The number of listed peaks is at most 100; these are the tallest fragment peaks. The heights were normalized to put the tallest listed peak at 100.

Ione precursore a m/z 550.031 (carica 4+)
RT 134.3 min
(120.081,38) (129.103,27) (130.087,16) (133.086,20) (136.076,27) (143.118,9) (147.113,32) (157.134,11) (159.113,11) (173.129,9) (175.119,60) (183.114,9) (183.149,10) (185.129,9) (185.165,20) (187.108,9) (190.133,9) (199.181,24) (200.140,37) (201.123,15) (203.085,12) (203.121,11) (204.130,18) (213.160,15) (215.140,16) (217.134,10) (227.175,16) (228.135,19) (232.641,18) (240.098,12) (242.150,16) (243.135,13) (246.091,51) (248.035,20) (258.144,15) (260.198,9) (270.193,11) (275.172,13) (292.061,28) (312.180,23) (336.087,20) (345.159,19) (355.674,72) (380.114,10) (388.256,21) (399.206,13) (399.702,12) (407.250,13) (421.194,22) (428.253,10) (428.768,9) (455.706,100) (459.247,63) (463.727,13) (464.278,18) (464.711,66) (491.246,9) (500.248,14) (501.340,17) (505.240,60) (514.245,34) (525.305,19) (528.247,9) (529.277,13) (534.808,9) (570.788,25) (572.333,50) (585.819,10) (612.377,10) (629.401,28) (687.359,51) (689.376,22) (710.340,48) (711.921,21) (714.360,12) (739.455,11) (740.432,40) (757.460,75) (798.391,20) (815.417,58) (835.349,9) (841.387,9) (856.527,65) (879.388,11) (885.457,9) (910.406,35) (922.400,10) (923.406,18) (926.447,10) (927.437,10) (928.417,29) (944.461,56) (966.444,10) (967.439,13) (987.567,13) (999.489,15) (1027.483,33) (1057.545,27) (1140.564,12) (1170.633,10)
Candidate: RLHGMDMSVLLEQDIFHR
Reliability: very strong, 99%
Runners-up: n/a
Molecular formula: C95H153N29O27S2 | Calculated mass: 2196.0932 Da | Explained intensity: 56% | Protein's organism: Homo sapiens | Measured neutral mass: 2196.095 Da | Stretches of unproven order: R1-L2, M5-D6
Fragment ions:
455.706	b8-H2O++
355.674	b6++
464.711	b8++
459.247	y3+
505.240	b9-H2O++
175.119	y1+
815.417	y6+
944.461	y7+
687.359	y5+
572.333	y4+
710.340	b6+
120.081	imm F
910.406	b8-H2O+
514.245	b9++
1027.483	b9+
928.417	b8+
1057.545	y8+
570.788	b10++
199.181	internal LL-CO
312.180	y2+
421.194	b7++
185.165	internal VL-CO
798.391	y6-NH3+
464.278	b4+
232.641	b4++
204.130	b3++
227.175	internal LL
215.140	internal LE-CO
213.160	internal VL
999.489	a9+
463.727	y7-H2O++
399.206	y6-H2O++
407.250	b3+
529.277	y8++
243.135	internal LE
1140.564	b10+
399.702	y6-NH3++
159.113	internal SV-CO
270.193	b2+
927.437	y7-NH3+
1170.633	y9+
585.819	y9++
926.447	y7-H2O+
187.108	internal SV
841.387	b7+

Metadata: The analysed material came from Homo sapiens. Digest: trypsin. Fragmentation by HCD.